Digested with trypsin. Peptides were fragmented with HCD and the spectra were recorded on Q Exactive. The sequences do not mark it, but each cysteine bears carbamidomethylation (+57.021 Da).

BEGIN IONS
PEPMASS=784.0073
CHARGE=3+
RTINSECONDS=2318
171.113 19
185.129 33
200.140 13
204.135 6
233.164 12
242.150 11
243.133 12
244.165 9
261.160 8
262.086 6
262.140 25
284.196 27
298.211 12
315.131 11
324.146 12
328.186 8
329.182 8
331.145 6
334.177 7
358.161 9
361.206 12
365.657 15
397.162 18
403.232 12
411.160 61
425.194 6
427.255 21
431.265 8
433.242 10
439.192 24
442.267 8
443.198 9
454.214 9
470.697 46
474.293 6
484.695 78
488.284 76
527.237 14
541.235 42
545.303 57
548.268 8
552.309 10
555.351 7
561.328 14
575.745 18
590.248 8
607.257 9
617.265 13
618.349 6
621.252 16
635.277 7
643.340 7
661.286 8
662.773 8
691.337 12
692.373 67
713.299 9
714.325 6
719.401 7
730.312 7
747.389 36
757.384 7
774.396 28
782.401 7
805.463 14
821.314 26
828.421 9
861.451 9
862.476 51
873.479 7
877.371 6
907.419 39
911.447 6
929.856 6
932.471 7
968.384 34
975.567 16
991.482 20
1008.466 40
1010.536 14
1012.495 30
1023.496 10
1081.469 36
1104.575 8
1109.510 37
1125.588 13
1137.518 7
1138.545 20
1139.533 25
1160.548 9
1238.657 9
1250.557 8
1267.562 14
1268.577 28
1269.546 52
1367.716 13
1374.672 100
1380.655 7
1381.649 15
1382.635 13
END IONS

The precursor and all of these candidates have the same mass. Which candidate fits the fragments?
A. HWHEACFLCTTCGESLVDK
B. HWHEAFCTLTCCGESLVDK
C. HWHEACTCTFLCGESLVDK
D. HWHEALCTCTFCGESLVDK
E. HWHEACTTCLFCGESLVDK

Best fit: A
Matched b and y ions: 23 for A, 14 for B, 13 for C, 11 for D and 13 for E.

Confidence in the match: almost certain, 99%
Annotated peaks: 262.140 [y2] | 324.146 [b2] | 328.186 [LVD internal] | 331.145 [b5^2] | 361.206 [y3] | 411.160 [b6^2] | 443.198 [b3-H2O] | 454.214 [y8^2] | 474.293 [y4] | 484.695 [b7^2] | 541.235 [b8^2] | 561.328 [y5] | 590.248 [b4] | 621.252 [b9^2] | 635.277 [y11^2] | 661.286 [b5] | 662.773 [b10-H2O^2] | 713.299 [b11-H2O^2] | 747.389 [y7] | 821.314 [b6] | 907.419 [y8] | 929.856 [b15-H2O^2] | 968.384 [b7] | 1008.466 [y9] | 1081.469 [b8] | 1109.510 [y10] | 1269.546 [y11] | 1382.635 [y12]